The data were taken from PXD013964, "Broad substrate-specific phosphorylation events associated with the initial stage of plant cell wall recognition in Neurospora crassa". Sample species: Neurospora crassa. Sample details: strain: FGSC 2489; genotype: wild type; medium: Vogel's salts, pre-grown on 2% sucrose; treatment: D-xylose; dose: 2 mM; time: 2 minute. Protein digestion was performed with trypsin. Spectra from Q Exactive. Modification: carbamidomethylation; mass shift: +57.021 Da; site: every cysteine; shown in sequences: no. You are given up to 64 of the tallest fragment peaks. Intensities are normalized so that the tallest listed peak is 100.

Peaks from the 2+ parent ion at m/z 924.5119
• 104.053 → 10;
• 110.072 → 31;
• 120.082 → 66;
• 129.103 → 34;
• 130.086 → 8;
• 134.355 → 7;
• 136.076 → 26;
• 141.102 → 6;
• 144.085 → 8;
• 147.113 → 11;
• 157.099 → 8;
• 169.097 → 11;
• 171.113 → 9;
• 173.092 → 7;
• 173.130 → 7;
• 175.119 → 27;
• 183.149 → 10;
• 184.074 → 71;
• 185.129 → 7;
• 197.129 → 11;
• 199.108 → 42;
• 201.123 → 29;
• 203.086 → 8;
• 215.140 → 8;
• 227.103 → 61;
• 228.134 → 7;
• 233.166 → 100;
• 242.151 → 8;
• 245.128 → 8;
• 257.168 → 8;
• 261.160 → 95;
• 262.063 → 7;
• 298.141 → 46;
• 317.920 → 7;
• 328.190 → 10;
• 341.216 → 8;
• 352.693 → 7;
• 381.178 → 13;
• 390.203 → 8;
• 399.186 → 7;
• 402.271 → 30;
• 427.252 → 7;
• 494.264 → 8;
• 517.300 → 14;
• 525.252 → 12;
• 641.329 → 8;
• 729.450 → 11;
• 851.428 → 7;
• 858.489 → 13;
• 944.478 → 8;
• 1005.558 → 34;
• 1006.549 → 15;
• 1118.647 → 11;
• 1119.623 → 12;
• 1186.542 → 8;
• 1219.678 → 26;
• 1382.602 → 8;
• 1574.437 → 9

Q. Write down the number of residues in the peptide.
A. 17 residues.

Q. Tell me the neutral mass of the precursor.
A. The value is 1847.009 Da, the product of (m/z − 1.00728) and 2.

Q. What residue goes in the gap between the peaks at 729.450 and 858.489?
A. The gap amounts to 129.039; the matching residue is glutamate (E) at residue mass 129.043.

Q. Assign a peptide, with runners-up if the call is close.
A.
* IFAPEATLFELVDAALK, 99%

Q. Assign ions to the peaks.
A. 147.113 is y1; 402.271 is y4; 517.300 is y5; 729.450 is y7; 858.489 is y8; 1005.558 is y9; 1118.647 is y10; 261.160 is b2; 129.103 is y1-18; 130.086 is y1-17; 233.166 is a2; 298.141 is internal-APE; 390.203 is internal-LFE; 399.186 is internal-PEAT; 120.082 is immonium F